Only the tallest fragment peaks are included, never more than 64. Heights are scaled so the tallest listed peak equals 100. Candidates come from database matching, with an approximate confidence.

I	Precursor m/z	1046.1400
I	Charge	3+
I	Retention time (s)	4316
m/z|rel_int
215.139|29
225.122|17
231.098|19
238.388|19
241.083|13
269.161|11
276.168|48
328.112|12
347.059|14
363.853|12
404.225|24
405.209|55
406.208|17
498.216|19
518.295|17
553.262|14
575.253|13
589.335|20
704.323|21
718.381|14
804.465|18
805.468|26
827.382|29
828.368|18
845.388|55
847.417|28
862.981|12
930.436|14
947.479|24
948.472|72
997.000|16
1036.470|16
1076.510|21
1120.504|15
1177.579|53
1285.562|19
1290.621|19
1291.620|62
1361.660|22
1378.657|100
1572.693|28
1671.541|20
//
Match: EIEESKEPGVEDTEWSNTQTEEAIQ[Deamidated]TR (0.99)
Chemical formula: C130H202N34O56
Monoisotopic mass: 3135.4004 Da
Bond coverage: 13 of 26
From protein: Serine/threonine-protein kinase VRK1 (VRK1, Q99986)
Protein positions: 361-387
Residues whose order the peaks leave open: E1-E7, P8-E14, T26-R27
Marked peaks: 1378.66 y(12), 948.47 y(8), 1291.62 y(11), 845.39 b(7), 405.21 y(3), 1177.58 y(10), 276.17 y(2), 215.14 a(2), 827.38 b(7)-H2O, 847.42 y(7), 1572.69 b(14), 1076.51 y(9), 589.34 y(5), 231.10 internal TE, 828.37 b(7)-NH3, 225.12 b(2)-H2O, 518.30 y(4), 930.44 y(8)-H2O, 718.38 y(6)

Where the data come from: The sample was taken from Homo sapiens. Sample conditions: material: erythroid cells differentiated from umbilical cord blood; fraction: SCX fraction 2; method: label-free, Q Exactive. Digestion of the proteins employed trypsin. MS/MS fragmentation: HCD.